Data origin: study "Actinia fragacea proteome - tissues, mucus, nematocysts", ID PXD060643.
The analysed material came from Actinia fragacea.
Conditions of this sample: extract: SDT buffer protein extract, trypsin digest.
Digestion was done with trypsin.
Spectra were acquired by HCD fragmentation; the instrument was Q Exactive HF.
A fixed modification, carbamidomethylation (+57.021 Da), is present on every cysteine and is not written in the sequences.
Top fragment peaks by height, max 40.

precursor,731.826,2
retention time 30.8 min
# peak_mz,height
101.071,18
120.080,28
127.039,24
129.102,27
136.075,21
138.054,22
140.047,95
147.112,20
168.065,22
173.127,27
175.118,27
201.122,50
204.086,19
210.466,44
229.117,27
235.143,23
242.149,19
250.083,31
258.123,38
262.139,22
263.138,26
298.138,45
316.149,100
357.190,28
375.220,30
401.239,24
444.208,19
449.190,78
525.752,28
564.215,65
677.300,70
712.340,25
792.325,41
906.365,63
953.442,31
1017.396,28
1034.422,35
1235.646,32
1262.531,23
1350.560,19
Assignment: ISDLQNDLDNCR, strong
PTMs: only the fixed ones
Monoisotopic mass: 1461.6518 Da
Explained intensity: 52%
Bond coverage: 9 of 11
Neutral mass: 1461.637 Da
Peak labels: 101.071 is imm. Q; 173.127 is a2; 175.118 is y1; 201.122 is b2; 229.117 is int(DL); 242.149 is int(LQ); 298.138 is b3-H2O; 316.149 is b3; 444.208 is int(SDLQ); 449.190 is y3; 564.215 is y4; 677.300 is y5; 792.325 is y6; 906.365 is y7; 1017.396 is y8-NH3; 1034.422 is y8; 1262.531 is y10